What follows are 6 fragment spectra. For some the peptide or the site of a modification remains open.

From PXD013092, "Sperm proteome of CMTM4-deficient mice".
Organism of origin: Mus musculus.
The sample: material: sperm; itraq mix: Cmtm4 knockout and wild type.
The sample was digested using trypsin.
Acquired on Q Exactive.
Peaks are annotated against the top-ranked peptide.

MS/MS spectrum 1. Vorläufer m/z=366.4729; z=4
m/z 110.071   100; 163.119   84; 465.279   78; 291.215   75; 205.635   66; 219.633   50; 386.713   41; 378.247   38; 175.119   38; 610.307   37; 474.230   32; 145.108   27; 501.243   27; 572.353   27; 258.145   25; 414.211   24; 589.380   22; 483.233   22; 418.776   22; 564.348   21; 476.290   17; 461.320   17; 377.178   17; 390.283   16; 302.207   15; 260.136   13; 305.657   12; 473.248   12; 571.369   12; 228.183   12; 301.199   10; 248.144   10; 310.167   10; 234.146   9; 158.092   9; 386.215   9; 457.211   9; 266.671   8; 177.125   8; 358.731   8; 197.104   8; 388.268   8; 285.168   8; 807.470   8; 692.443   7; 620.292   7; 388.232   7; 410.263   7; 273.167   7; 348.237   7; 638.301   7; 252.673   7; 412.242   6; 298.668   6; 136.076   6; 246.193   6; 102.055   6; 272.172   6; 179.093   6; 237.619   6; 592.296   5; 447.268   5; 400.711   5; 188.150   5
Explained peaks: no assignments
Assignment: unidentified

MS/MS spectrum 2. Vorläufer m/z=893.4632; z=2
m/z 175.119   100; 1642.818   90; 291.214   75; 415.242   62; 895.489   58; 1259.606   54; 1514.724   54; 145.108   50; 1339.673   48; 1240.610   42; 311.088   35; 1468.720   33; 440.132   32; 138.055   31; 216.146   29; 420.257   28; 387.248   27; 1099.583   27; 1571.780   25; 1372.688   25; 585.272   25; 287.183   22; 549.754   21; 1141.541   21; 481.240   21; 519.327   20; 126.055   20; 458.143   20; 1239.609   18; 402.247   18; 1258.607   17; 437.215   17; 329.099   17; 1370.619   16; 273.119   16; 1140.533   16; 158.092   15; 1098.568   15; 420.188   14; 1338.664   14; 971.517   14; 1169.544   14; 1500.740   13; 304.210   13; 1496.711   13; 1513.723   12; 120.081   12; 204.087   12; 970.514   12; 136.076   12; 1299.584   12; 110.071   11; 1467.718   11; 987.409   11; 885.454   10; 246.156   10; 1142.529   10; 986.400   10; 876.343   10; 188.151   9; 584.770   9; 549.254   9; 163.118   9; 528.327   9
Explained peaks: no assignments
Assignment: unassigned

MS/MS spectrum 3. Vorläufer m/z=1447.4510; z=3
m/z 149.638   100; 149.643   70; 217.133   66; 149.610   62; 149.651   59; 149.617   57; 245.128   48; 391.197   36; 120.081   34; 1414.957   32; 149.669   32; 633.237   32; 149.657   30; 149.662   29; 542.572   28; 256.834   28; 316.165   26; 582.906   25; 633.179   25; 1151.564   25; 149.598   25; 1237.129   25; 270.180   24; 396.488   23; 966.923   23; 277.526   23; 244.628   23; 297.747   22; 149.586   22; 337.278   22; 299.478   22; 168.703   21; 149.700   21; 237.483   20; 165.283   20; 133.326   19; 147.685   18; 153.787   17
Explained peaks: no assignments
Assignment: none found

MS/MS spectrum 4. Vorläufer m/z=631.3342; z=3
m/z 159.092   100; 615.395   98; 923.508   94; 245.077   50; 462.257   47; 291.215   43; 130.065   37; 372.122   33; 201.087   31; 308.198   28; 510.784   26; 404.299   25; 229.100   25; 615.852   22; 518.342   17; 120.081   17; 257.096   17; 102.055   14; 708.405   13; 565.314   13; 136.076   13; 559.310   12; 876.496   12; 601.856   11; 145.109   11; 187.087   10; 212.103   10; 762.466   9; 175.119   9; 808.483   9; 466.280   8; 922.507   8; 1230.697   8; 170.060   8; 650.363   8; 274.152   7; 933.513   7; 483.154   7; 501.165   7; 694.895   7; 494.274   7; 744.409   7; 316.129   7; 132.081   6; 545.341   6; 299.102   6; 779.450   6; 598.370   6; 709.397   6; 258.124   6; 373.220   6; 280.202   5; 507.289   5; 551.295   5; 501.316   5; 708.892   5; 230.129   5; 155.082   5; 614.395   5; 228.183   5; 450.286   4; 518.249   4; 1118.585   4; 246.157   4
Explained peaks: no assignments
Assignment: no reliable match

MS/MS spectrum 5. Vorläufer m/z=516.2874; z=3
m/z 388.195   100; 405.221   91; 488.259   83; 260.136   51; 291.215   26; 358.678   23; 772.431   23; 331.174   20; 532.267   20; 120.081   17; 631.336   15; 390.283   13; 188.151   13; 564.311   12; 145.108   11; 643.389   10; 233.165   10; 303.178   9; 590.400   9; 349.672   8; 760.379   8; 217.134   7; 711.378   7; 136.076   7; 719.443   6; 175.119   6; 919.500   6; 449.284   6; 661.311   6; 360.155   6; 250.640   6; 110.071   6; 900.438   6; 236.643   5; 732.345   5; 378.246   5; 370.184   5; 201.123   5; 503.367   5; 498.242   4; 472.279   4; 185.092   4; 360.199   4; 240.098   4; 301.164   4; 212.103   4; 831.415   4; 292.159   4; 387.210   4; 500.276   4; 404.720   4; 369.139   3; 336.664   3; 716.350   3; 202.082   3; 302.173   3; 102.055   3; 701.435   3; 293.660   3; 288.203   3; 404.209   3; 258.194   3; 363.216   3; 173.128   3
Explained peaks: no assignments
Assignment: not identified

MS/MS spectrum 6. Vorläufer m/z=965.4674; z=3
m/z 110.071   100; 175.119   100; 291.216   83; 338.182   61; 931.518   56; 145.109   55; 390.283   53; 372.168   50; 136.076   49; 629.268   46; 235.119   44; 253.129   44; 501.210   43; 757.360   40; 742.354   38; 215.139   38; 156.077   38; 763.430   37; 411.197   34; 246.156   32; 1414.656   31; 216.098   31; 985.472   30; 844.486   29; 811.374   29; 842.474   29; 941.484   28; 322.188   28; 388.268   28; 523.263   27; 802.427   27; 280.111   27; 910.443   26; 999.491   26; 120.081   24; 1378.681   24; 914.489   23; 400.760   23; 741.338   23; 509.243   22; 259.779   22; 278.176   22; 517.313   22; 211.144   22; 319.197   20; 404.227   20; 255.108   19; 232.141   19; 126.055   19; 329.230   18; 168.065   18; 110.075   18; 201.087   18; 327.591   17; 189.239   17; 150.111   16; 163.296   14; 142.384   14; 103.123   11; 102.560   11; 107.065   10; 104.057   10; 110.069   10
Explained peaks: no assignments
Assignment: unidentified